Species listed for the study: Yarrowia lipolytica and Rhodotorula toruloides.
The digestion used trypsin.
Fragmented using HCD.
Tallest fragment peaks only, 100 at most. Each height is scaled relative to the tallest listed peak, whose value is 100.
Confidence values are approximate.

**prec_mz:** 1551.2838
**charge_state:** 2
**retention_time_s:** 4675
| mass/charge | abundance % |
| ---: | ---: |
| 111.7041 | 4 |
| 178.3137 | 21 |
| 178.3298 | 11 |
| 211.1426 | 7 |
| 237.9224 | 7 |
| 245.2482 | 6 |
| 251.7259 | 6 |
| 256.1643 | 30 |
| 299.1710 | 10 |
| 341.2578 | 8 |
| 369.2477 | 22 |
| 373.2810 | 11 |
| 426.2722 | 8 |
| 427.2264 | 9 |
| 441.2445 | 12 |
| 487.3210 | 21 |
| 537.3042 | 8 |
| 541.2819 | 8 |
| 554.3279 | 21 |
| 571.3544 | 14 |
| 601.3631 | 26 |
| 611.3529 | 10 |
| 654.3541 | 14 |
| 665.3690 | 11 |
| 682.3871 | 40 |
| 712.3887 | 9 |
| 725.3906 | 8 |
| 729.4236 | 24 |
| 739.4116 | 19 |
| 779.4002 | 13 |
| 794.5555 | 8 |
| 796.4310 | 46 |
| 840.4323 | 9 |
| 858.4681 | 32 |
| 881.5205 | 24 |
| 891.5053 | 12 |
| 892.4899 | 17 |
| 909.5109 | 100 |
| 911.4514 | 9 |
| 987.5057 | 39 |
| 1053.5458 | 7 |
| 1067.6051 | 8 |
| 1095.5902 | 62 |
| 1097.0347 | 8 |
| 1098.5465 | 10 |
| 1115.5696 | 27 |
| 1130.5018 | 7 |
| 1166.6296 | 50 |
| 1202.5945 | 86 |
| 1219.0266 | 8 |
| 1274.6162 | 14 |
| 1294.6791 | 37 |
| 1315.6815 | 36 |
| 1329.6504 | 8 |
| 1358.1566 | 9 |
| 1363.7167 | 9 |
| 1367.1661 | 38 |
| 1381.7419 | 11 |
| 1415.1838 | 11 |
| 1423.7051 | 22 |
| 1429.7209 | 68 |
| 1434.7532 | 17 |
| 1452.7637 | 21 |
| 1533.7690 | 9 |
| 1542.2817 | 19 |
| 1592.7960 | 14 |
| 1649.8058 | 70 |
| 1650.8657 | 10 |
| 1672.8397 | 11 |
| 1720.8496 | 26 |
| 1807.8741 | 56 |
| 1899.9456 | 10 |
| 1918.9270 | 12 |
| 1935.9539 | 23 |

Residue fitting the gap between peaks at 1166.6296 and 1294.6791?
gap=128.0495; residue=glutamine (Q); residue mass=128.0586

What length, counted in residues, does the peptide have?
Its length is 29 residues.

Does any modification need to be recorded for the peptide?
No, there is none to report.

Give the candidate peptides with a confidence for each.
1. AAILGQQGGIWAQSAGYNLSQEEQNNLIK, probability 99%

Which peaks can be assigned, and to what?
b10+ at 909.51, y10+ at 1202.59, y14+ at 1649.81, y12+ at 1429.72, b11+ at 1095.59, y16+ at 1807.87, b12+ at 1166.63, b9+ at 796.43, b7+ at 682.39, y8+ at 987.51, y25++ at 1367.17, b13+ at 1294.68, y11+ at 1315.68, y7+ at 858.47, b3+ at 256.16, y9+ at 1115.57, y15+ at 1720.85, y5+ at 601.36, y6+ at 729.42, a10+ at 881.52, y17+ at 1935.95, y26++ at 1423.71, b4+ at 369.25, b6+ at 554.33, y4+ at 487.32, b15+ at 1452.76, p-H2O++ at 1542.28, b8+ at 739.41, b15-H2O+ at 1434.75, b10-NH3+ at 892.49, y23++ at 1274.62, y13+ at 1592.80, b9-NH3+ at 779.40, b10-H2O+ at 891.51, y17-NH3+ at 1918.93, y26-NH3++ at 1415.18, b14+ at 1381.74, b7-NH3+ at 665.37, y3+ at 373.28, b17+ at 1672.84, y9-NH3+ at 1098.55, b19+ at 1899.95, int(LGQ) at 299.17, b14-H2O+ at 1363.72, y25-H2O++ at 1358.16, int(LGQQ) at 427.23, y6-NH3+ at 712.39, y19++ at 1097.03, y24-H2O++ at 1329.65, b6-NH3+ at 537.30, b5+ at 426.27

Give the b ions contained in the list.
b3, b4, b5, b6, b7, b8, b9, b10, b11, b12, b13, b14, b15, b17 and b19.

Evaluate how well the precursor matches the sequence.
The m/z should be 1551.2862 in theory, so the error is -1.5 ppm.

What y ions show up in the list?
y3, y4, y5, y6, y7, y8, y9, y10, y11, y12, y13, y14, y15, y16, y17, y19, y23, y25 and y26.